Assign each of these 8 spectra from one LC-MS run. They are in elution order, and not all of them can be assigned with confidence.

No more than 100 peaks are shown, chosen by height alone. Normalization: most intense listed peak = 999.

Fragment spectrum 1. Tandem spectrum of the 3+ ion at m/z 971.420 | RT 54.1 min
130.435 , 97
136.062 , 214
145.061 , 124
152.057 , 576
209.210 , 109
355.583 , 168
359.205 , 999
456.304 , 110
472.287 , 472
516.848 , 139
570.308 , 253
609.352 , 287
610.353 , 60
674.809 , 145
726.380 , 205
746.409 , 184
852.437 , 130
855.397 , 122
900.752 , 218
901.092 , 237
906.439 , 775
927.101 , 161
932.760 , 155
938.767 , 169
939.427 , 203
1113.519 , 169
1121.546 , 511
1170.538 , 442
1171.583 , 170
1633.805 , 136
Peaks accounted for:
359.205  y3
472.287  y4
609.352  y5
746.409  y6
145.061  b2
570.308  y10-H3PO4++
674.809  y11-NH3++
726.380  y13-H3PO4++
1170.538  y21-H3PO4++
938.767  p-H3PO4+++
610.353  y5 isotope
Candidate: SGSGSVGNGSSRYS[+79.9663]PSQNS[+79.9663]PIHHIPSR, tentative, 50%; or SGSGSVGNGSS[+79.9663]RYSPSQNS[+79.9663]PIHHIPSR, speculative, 10%; or SGSGSVGNGS[+79.9663]SRYSPSQNS[+79.9663]PIHHIPSR, speculative, 10%; or something unlisted, speculative, 30%
The site of the modification is ambiguous.

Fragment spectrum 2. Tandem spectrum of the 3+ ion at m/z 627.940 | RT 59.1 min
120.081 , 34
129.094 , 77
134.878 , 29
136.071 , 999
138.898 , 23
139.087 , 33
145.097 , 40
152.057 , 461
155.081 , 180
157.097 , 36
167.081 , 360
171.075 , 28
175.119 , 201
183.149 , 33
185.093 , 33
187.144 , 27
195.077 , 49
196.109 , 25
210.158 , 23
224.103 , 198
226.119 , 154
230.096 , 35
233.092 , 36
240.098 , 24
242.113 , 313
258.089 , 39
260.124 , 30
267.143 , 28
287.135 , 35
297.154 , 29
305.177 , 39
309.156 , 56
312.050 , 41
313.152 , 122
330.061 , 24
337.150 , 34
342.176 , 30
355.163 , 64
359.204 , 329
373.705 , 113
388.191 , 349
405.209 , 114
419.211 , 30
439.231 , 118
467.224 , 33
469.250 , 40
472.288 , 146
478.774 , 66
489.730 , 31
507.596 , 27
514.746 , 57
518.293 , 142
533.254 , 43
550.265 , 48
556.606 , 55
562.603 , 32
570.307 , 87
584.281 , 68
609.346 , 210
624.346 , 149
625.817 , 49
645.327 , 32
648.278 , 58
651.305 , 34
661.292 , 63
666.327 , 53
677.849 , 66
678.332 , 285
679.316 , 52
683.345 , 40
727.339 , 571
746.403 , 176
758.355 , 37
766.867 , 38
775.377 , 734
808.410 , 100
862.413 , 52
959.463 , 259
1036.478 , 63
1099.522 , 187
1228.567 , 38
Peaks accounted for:
175.119  y1
405.209  y3
518.293  y4
775.377  y6
388.191  y6++
862.413  y7
959.463  y8
260.124  b3
287.135  y2-NH3
661.292  y5-NH3
758.355  y6-NH3
514.746  y9-H3PO4++
1099.522  y10-H3PO4
550.265  y10-H3PO4++
1228.567  y11-H3PO4
727.339  y14-H3PO4++
242.113  b3-H2O
313.152  b4-H2O
467.224  b6-H2O
226.119  int(APG)
297.154  int(APGA)
355.163  int(PGAE)
Candidate: ASTAPGAEAS[+79.9663]PSPC[+57.0215]ITER, firm, 99%

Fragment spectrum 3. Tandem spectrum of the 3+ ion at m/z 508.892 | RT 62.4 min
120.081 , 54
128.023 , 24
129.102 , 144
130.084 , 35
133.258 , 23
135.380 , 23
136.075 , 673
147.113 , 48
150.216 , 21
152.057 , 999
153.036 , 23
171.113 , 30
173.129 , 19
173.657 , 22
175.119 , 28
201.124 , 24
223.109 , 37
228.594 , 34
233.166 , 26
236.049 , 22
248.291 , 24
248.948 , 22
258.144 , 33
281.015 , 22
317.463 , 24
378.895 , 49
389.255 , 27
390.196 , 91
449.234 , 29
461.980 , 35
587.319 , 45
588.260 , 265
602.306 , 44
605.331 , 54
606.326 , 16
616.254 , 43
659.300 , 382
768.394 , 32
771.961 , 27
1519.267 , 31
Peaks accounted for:
147.113  y1
390.196  y3
389.255  b3
605.331  b5
768.394  b6
129.102  y1-H2O
130.084  y1-NH3
258.144  y2-H2O
588.260  y5-H3PO4
659.300  y6-H3PO4
587.319  b5-H2O
616.254  b10-H2O++
120.081  imm(F)
136.075  imm(Y)
Candidate: KFLESYAT[+79.9663]DNEK, firm, 99%

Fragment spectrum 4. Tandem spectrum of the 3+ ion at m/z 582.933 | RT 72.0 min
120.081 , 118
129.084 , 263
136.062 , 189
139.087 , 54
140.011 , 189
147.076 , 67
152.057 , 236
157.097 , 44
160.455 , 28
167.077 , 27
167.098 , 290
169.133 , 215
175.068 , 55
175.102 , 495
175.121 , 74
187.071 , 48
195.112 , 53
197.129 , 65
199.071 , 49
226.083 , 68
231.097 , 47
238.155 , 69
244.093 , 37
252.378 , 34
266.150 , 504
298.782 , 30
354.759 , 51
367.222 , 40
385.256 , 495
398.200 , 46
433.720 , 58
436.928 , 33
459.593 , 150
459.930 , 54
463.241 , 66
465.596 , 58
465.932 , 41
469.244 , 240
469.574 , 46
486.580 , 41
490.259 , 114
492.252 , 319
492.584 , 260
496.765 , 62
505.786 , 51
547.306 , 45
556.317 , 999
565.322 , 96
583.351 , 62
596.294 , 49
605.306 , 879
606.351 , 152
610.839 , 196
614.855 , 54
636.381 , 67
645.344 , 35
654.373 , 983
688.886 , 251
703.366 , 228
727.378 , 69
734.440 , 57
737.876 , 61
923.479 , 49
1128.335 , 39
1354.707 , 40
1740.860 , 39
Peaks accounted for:
175.121  y1
385.256  y3
398.200  y6++
433.720  y7++
490.259  y8++
605.306  y10++
703.366  y12++
469.244  y12+++
175.068  b2
505.786  y9-H3PO4++
556.317  y10-H3PO4++
596.294  y10-H2O++
654.373  y12-H3PO4++
737.876  y13-H3PO4++
244.093  b3-H3PO4
147.076  a2
169.133  int(PV-CO)
197.129  int(PV)
231.097  int(TE)
469.574  y12+++ isotope
Candidate: SSS[+79.9663]PVTELASRS[+79.9663]PIR, fair, 80%; or SSS[+79.9663]PVTELAS[+79.9663]RSPIR, speculative, 15%
The site of the modification is ambiguous.

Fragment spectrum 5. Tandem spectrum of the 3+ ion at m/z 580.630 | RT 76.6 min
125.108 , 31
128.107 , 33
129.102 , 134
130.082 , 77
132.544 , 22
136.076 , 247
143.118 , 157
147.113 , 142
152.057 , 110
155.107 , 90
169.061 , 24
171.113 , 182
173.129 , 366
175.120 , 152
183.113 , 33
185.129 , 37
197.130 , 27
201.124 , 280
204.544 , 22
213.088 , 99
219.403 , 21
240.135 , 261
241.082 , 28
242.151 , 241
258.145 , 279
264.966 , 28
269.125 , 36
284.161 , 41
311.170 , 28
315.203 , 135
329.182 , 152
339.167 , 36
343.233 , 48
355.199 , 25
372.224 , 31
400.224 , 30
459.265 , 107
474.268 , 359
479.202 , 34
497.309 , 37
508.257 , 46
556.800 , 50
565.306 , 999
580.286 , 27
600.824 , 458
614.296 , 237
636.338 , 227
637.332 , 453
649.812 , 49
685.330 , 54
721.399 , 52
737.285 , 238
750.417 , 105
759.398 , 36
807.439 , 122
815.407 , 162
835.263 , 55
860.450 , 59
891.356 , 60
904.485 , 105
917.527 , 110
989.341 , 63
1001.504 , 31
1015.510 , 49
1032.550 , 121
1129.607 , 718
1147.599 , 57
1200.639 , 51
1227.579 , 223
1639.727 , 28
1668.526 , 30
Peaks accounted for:
147.113  y1
315.203  y3
508.257  y8++
1227.579  y10
614.296  y10++
649.812  y11++
685.330  y12++
201.124  b2
258.145  b3
129.102  y1-H2O
497.309  y5-H3PO4
917.527  y8-H3PO4
459.265  y8-H3PO4++
1032.550  y9-H3PO4
1129.607  y10-H3PO4
565.306  y10-H3PO4++
1200.639  y11-H3PO4
600.824  y11-H3PO4++
636.338  y12-H3PO4++
721.399  y14-H3PO4++
183.113  b2-H2O
240.135  b3-H2O
173.129  a2
143.118  int(GL-CO)
171.113  int(GL)
185.129  int(LA)
213.088  int(PD)
242.151  int(GLA)
329.182  int(SGLA)
136.076  imm(Y)
Candidate: LSGLAAPDYTRLS[+79.9663]PAK, good, 95%

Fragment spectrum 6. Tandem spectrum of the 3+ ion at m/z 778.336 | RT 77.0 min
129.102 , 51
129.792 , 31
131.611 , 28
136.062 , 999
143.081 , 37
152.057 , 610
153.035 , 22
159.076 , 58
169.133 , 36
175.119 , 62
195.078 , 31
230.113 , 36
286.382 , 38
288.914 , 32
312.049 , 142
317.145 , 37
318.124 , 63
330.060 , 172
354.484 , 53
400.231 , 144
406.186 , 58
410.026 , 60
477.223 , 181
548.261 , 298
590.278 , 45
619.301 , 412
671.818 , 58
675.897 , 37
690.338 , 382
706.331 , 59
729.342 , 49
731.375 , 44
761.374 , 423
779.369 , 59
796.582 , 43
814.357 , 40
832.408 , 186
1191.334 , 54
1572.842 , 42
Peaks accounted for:
175.119  y1
406.186  y3
477.223  y4
548.261  y5
619.301  y6
690.338  y7
761.374  y8
832.408  y9
671.818  y17++
159.076  b2
230.113  b3
317.145  b4
590.278  b7
318.124  y2-NH3
706.331  y18-H3PO4++
143.081  int(AA)
Candidate: SAASSSVSFS[+79.9663]PGGGGGGAAAAAAAAC[+57.0215]R, good, 95%

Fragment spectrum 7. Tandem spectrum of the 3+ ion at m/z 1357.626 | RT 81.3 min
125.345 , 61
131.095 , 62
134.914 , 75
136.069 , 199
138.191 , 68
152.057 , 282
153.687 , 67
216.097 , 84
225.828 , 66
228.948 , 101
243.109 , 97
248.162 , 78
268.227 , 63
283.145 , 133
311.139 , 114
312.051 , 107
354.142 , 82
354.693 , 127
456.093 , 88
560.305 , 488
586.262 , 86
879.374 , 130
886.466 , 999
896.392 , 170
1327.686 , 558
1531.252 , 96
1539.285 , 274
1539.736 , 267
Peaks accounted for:
248.162  y2
560.305  y5
886.466  y8
1327.686  y12
1539.736  y28++
311.139  b2
896.392  b7
879.374  b7-NH3
283.145  a2
216.097  int(SQ)
243.109  int(QN)
Candidate: FYSQQNQPNLDTQSGPESLLNSQS[+79.9663]PESKPQTPSQTK, speculative, 30%; or FYSQQNQPNLDTQSGPESLLNS[+79.9663]QSPESKPQTPSQTK, speculative, 10%; or FYSQQNQPNLDTQSGPES[+79.9663]LLNSQSPESKPQTPSQTK, speculative, 5%; or FYSQQNQPNLDTQS[+79.9663]GPESLLNSQSPESKPQTPSQTK, speculative, 5%; or something unlisted, tentative, 50%
The site of the modification is ambiguous.

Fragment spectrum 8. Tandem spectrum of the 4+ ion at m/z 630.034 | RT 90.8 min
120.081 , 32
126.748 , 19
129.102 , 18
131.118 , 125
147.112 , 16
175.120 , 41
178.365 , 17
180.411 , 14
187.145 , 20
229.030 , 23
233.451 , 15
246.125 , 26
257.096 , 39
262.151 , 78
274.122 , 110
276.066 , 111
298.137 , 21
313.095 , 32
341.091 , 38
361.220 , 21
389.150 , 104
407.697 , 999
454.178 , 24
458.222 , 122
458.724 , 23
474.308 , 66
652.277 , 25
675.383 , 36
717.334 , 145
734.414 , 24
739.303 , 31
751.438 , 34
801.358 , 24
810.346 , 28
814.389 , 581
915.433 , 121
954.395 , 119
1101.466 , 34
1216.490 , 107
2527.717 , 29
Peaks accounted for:
175.120  y1
262.151  y2
361.220  y3
474.308  y4
717.334  y5
814.389  y6
407.697  y6++
915.433  y7
458.222  y7++
274.122  b2
389.150  b3
246.125  a2
276.066  int(C[+57.0215]D)
313.095  int(PY[+79.9663]-CO)
341.091  int(PY[+79.9663])
454.178  int(PY[+79.9663]L)
120.081  imm(F)
458.724  y7++ isotope
Candidate: LC[+57.0215]DFGSASHVADNDITPY[+79.9663]LVSR, good, 90%

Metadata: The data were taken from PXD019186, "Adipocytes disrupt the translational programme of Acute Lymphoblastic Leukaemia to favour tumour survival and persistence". Derived from Homo sapiens. The study asks how bone marrow adipocytes change the signalling of acute lymphoblastic leukaemia cells. Nalm-6 cells were co-cultured with 3T3-L1 adipocytes or pre-adipocytes for 24 or 72 h, then profiled by label-free phosphoproteomics. There were two biological replicates per condition, each injected twice. Recorded for this sample: strain: Nalm-6; material: leukaemia cells isolated from co-culture; health: acute lymphoblastic leukaemia; medium: RPMI 1640 with 10% FBS; extract: phosphopeptides (TiO2 enrichment). enzyme=trypsin. These spectra were measured on Q Exactive.